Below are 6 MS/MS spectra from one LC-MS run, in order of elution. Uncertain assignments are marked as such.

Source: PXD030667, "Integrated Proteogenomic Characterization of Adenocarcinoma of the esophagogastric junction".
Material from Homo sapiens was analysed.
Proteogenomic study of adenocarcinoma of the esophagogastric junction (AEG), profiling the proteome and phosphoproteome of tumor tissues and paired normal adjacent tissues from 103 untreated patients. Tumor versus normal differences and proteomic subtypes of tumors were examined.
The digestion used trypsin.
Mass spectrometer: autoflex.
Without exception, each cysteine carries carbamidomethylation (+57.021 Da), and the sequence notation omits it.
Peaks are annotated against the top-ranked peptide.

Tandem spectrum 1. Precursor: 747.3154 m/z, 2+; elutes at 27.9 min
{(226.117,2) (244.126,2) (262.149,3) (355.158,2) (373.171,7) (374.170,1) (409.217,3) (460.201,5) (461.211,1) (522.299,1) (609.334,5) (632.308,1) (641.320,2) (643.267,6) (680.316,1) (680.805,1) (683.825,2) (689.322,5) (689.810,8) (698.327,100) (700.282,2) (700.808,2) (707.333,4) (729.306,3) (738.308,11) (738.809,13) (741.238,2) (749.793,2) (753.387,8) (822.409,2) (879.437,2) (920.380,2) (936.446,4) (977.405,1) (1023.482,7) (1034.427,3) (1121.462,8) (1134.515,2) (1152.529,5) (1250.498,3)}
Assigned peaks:
  262.149 y2
  409.217 y3
  522.299 y4
  609.334 y5
  753.387 y7
  920.380 y8
  977.405 y9
  1034.427 y10
  1121.462 y11
  1250.498 y12
  689.810 y13^2+
  244.126 b2
  373.171 b3
  460.201 b4
  741.238 b7
  822.409 y8-98
  879.437 y9-98
  936.446 y10-98
  1023.482 y11-98
  1152.529 y12-98
  680.805 y13-18^2+
  226.117 b2-18
  355.158 b3-18
  643.267 b7-98
  700.282 b8-98
  1134.515 b12-98
  698.327 precursor-98^2+
  738.308 precursor-18^2+
  738.809 precursor-17^2+
Peptide call: DKESGGS[Phospho]GSSLFSR
Probability correct: 99%

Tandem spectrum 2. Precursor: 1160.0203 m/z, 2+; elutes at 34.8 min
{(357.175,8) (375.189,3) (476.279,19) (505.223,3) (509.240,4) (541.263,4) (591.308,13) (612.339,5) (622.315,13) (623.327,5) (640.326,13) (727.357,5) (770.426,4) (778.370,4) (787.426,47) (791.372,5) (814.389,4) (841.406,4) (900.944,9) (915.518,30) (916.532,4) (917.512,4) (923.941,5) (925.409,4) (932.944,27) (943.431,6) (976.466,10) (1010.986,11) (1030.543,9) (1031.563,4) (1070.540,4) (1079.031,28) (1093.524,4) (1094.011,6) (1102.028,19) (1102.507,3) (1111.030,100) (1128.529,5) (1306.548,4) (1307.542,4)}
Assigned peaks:
  476.279 y4
  591.308 y5
  787.426 y7
  915.518 y8
  1030.543 y9
  791.372 y14^2+
  932.944 y17^2+
  976.466 y18^2+
  900.944 y17-64^2+
  923.941 y17-18^2+
  357.175 b4-98
  541.263 b6-98
  640.326 b7-98
  727.357 b8-98
  814.389 b9-98
  943.431 b10-98
  1306.548 b13-98
  1111.030 precursor-98^2+
  1307.542 b13-98 iso1
Peptide call: SIS[Phospho]SPSVSSETM[Oxidation]DKPVDLSTR
Probability correct: 35%
Not ruled out: SISS[Phospho]PSVSSETM[Oxidation]DKPVDLSTR - 30%; SISSPS[Phospho]VSSETM[Oxidation]DKPVDLSTR - 20%; S[Phospho]ISSPSVSSETM[Oxidation]DKPVDLSTR - 10%
Same sequence; the site is what is uncertain.

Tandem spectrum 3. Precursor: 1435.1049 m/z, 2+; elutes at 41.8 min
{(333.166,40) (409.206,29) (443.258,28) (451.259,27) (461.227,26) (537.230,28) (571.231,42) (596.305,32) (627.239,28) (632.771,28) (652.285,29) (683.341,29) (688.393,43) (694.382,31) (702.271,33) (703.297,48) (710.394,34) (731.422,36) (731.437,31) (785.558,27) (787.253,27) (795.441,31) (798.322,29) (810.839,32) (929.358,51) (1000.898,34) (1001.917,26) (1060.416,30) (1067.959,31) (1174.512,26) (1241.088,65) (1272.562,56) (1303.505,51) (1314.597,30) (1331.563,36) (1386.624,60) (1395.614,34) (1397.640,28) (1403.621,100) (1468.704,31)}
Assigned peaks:
  694.382 y6
  795.441 y7
  1468.704 y14
  1272.562 y23^2+
  1314.597 y24-17^2+
  798.322 b8-98
  929.358 b9-98
  1060.416 b10-98
  1303.505 b12-98
Peptide call: S[Phospho]GTPTQDEMMDKPTSSSVDTM[Oxidation]SLLSK
Probability correct: 85%
Not ruled out: SGT[Phospho]PTQDEMMDKPTSSSVDTM[Oxidation]SLLSK - 5%
Same sequence; the site is what is uncertain.

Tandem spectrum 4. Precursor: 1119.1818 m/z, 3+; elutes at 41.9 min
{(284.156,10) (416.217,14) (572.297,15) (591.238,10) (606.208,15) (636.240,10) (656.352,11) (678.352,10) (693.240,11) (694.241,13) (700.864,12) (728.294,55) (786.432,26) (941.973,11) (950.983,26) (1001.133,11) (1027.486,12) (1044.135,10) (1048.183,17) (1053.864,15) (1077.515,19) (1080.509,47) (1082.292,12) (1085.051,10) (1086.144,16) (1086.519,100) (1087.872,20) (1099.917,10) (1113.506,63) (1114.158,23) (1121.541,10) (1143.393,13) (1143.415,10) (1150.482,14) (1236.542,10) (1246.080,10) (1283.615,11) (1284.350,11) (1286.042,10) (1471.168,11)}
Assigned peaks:
  606.208 y4
  693.240 y5
  1143.393 y9
  636.240 y10^2+
  728.294 y12^2+
  416.217 b4
  572.297 b6
  786.432 b8
  700.864 b14^2+
  950.983 b19^2+
  1236.542 y23-98^2+
  284.156 b3-17
  941.973 b19-18^2+
  1086.519 precursor-98^3+
  1113.506 precursor-17^3+
Peptide call: KATDGVTLTGINQTGDQSLPSKPSS[Phospho]VSSY[Phospho]EK
Probability correct: 40%
Not ruled out: KATDGVTLTGINQTGDQSLPSKPS[Phospho]SVSSY[Phospho]EK - 25%; KATDGVTLTGINQTGDQSLPSKPSS[Phospho]VSS[Phospho]YEK - 5%
Same sequence; the site is what is uncertain.

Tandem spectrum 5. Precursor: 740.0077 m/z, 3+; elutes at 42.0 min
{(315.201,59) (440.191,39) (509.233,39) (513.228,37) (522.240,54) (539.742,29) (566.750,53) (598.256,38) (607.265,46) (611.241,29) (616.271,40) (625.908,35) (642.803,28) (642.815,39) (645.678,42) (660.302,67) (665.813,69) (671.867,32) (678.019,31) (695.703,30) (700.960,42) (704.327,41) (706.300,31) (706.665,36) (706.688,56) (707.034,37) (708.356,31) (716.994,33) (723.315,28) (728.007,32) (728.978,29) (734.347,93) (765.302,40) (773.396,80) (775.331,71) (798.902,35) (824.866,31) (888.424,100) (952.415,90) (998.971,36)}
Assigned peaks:
  315.201 y3
  773.396 y7
  888.424 y8
  522.240 b8^2+
  616.271 b10^2+
  665.813 b11^2+
  723.315 b12^2+
  952.415 b16^2+
  765.302 b6-18
  440.191 b7-17^2+
  513.228 b8-18^2+
  607.265 b10-18^2+
  734.347 precursor-17^3+
Peptide call: RRSDS[Phospho]TLFSTVDTDEIPAK
Probability correct: 25%
Not ruled out: RRSDSTLFS[Phospho]TVDTDEIPAK - 20%; RRS[Phospho]DSTLFSTVDTDEIPAK - 20%; RRSDST[Phospho]LFSTVDTDEIPAK - 15%
Same sequence; the site is what is uncertain.

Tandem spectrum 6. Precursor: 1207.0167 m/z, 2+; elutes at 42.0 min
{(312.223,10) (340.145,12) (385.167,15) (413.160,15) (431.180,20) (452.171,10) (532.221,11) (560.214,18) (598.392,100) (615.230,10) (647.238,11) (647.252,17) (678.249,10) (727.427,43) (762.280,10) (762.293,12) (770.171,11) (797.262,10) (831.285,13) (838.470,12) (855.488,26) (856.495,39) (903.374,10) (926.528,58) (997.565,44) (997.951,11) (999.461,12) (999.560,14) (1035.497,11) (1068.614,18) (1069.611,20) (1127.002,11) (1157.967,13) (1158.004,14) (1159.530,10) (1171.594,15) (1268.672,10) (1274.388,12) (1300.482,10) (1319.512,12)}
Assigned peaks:
  598.392 y5
  727.427 y6
  855.488 y7
  926.528 y8
  997.565 y9
  1068.614 y10
  1268.672 y12
  431.180 b4
  560.214 b5
  647.252 b6
  762.280 b7
  1274.388 b11
  838.470 y7-17
  413.160 b4-18
  831.285 b8-98
  532.221 a5
  1069.611 y10 iso1
Peptide call: SDVEESDS[Phospho]SEEAAAAQEPLQLK
Probability correct: 60%
Not ruled out: SDVEESDSS[Phospho]EEAAAAQEPLQLK - 35%
Same sequence; the site is what is uncertain.